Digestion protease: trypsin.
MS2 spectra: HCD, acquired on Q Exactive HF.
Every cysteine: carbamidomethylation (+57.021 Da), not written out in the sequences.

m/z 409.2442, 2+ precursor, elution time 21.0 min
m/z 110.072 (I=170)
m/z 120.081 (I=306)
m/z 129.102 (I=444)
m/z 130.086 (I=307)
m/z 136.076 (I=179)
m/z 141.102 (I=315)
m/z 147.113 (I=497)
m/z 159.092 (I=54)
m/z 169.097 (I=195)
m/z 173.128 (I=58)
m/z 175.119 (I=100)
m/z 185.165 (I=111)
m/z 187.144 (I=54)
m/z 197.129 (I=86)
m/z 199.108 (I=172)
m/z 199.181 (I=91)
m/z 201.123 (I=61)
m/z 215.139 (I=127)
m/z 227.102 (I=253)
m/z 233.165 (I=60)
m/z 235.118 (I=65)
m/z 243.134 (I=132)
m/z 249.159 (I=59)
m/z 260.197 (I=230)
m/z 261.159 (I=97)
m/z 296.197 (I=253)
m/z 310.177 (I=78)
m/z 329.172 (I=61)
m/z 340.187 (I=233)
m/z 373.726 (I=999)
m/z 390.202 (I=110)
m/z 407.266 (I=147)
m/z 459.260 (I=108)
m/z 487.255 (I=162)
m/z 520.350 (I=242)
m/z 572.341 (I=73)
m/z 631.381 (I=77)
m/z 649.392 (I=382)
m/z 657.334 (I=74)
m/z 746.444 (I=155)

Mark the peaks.
120.081: imm. F, 129.102: y1-18, 130.086: y1-17, 141.102: a2, 147.113: y1, 169.097: b2, 199.108: int(PE-28), 215.139: int(EL-28), 227.102: int(PE), 233.165: int(LF-28), 243.134: int(EL), 260.197: y2, 261.159: int(LF), 340.187: int(PEL), 373.726: y6^2+, 390.202: int(ELF), 407.266: y3, 487.255: int(PELF), 520.350: y4, 631.381: y5-18, 649.392: y5, 746.444: y6

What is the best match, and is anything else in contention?
APELFLK
Assignment confidence: 0.99
Next best: none found